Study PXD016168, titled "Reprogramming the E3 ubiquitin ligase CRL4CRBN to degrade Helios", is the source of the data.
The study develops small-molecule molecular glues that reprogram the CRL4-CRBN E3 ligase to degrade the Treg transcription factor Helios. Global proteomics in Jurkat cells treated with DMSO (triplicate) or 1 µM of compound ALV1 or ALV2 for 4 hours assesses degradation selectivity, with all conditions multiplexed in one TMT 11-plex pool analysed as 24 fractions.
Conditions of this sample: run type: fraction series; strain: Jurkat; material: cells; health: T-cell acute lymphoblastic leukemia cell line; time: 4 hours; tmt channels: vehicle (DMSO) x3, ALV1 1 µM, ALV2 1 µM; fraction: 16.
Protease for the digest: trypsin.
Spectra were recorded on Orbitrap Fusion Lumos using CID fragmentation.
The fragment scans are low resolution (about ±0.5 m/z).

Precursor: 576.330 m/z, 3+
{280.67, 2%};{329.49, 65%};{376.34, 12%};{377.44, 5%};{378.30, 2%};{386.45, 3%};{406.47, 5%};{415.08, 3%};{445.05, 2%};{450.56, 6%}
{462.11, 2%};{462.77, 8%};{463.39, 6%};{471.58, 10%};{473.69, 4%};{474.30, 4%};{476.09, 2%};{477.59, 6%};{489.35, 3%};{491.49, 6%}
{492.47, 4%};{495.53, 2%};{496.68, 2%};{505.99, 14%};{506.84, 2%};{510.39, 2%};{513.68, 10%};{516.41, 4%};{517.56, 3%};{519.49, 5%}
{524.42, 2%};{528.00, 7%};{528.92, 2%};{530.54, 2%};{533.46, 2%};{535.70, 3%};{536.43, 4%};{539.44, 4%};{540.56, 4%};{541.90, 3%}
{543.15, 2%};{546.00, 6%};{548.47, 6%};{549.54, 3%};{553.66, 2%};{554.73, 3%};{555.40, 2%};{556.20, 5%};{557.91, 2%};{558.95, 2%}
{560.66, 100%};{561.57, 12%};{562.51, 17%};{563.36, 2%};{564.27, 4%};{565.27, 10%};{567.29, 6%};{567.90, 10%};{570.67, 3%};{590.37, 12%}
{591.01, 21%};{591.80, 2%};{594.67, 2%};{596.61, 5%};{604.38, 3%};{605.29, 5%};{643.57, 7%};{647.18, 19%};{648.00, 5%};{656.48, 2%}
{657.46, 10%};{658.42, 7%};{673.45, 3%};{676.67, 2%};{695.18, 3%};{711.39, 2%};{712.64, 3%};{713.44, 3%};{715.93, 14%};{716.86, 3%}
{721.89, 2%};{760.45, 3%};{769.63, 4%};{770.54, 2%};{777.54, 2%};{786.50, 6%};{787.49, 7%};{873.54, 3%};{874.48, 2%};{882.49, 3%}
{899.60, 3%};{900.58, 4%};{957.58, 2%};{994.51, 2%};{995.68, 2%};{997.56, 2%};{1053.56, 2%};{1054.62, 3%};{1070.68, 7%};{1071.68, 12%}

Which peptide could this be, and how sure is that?
TAIC(cam)NLILGNPPSK(tmt) [very strong]

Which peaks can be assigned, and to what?
376.34: y1 | 463.39: y2 | 560.66: y3 | 657.46: y4 | 329.49: y4++ | 471.58: y7++ | 673.45: b6 | 786.50: b7 | 899.60: b8 | 1070.68: b10 | 561.57: y3 isotope

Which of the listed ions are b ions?
b6, b7, b8 and b10.

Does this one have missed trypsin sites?
Missed cleavages: none.

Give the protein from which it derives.
RNA-binding protein PNO1 (PNO1, Q9NRX1), residues 223 to 236.